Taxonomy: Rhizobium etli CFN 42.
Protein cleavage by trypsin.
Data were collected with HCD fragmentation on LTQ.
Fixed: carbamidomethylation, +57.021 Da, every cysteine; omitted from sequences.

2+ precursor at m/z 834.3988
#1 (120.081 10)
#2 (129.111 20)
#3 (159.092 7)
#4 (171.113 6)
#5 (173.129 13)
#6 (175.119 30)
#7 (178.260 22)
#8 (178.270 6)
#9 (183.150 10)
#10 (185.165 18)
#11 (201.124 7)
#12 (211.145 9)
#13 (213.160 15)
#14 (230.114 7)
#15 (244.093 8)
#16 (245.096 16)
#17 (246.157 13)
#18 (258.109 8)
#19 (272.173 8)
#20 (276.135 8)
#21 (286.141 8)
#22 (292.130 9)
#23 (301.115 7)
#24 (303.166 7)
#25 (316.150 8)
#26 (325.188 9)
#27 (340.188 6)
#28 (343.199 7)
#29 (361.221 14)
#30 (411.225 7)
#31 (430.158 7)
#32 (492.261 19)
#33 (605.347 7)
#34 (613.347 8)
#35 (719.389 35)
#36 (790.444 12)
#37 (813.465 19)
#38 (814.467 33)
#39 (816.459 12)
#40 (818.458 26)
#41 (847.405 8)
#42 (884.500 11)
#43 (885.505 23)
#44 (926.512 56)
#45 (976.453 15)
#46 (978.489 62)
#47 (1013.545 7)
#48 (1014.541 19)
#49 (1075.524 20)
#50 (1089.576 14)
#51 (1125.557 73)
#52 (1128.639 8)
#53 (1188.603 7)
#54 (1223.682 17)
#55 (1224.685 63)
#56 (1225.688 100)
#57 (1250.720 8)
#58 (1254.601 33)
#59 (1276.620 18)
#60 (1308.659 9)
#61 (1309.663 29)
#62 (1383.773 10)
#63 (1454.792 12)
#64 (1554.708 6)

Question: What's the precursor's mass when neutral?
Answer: The m/z less the proton mass (1.00728), all multiplied by 2, is 1666.783 Da.

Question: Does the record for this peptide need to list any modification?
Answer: No, none.

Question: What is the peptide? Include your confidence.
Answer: IGDQEFCVNIMSVR
Posterior probability: 0.99
Close rivals: none found

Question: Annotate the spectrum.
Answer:
m/z 120.08: immonium F
m/z 171.11: b2
m/z 175.12: y1
m/z 286.14: b3
m/z 301.12: GDQ internal
m/z 361.22: y3
m/z 430.16: GDQE internal
m/z 492.26: y4
m/z 605.35: y5
m/z 719.39: y6
m/z 818.46: y7
m/z 978.49: y8
m/z 1125.56: y9
m/z 1254.60: y10
m/z 1554.71: y13
Probable second peptide in the scan: LVAGTPLEAPTPVFPR/2 at m/z 832.97, with b2 213.16, y2 272.17, y7 813.47, y8 884.50, y9 1013.55, y11 1223.68